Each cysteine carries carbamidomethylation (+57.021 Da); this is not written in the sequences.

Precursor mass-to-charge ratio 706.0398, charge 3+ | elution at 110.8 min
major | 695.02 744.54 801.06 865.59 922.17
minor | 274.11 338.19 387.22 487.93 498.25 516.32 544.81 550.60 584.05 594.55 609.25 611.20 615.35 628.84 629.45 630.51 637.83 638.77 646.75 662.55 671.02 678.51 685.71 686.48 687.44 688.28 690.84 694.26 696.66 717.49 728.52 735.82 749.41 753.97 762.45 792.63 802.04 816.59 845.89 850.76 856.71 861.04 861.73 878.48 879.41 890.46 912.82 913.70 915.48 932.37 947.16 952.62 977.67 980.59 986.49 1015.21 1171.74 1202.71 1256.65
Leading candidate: SGEIELVNSVNPFRIEGQK
Confidence in the match: 0.99
PTMs: none | Formula: C92H150N26O31 | Precursor error: +0.7 ppm | Explained intensity: 65% | Cleavages seen: 9 of 18 | From protein: Threonine synthase (thrC, A0A0H3KG89) | Location: 147-165 | Order not fixed by the main ion series: N8-S9, N11-K19
Fragment ions: y15++ = 865.59; y16++ = 922.17; y14++ = 801.06; y13++ = 744.54; y12++ = 695.02; y17++ = 986.49; b6 = 629.45; y9++ = 544.81; b5 = 516.32; b5-H2O = 498.25; b3 = 274.11; y10++ = 594.55; y18++ = 1015.21; b7 = 728.52; b4 = 387.22; b6 M+1 = 630.51

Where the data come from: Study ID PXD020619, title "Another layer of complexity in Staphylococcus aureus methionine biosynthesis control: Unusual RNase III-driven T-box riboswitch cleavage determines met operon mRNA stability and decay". Material from Staphylococcus aureus subsp. aureus str. Newman was analysed. The sample was digested using trypsin. Spectra were acquired by CID fragmentation. Fragment m/z values are accurate only to about 0.5.